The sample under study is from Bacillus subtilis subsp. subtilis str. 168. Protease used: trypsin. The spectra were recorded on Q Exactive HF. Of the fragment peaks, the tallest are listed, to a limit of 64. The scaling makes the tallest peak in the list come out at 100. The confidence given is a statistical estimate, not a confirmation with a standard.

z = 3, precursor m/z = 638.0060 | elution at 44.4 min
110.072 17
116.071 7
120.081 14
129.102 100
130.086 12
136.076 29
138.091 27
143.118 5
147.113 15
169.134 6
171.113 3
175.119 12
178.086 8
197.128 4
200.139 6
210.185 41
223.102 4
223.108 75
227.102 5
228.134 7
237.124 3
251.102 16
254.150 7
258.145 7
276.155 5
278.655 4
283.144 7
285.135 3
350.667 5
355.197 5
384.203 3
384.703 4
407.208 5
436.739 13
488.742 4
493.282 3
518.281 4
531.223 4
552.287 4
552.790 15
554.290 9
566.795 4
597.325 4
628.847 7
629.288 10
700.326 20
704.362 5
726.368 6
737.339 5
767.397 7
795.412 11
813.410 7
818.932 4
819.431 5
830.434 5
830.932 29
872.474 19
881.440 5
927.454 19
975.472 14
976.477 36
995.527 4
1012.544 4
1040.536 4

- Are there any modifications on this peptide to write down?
  None.

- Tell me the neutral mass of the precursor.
  The calculation (m/z − 1.00728) × 3 returns 1910.996 Da.

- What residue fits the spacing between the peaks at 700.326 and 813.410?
  Observed 113.084, residue mass 113.084, matched to leucine or isoleucine (L/I).

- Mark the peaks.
    147.113 y1
  276.155 y2
  518.281 y4
  872.474 y7
  436.739 y7²⁺
  493.282 y8²⁺
  629.288 b5
  700.326 b6
  350.667 b6²⁺
  813.410 b7
  407.208 b7²⁺
  927.454 b8
  1040.536 b9
  818.932 b14²⁺
  129.102 y1-H2O
  130.086 y1-NH3
  258.145 y2-H2O
  1012.544 a9
  355.197 int. PEK
  597.325 int. PEKLE
  726.368 int. PEKLEE
  819.431 b14²⁺ M+1

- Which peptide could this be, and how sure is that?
  RDEEVALNLPEKLEEK
Estimated probability: 99%

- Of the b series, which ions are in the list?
  b5, b6, b7, b8, b9 and b14.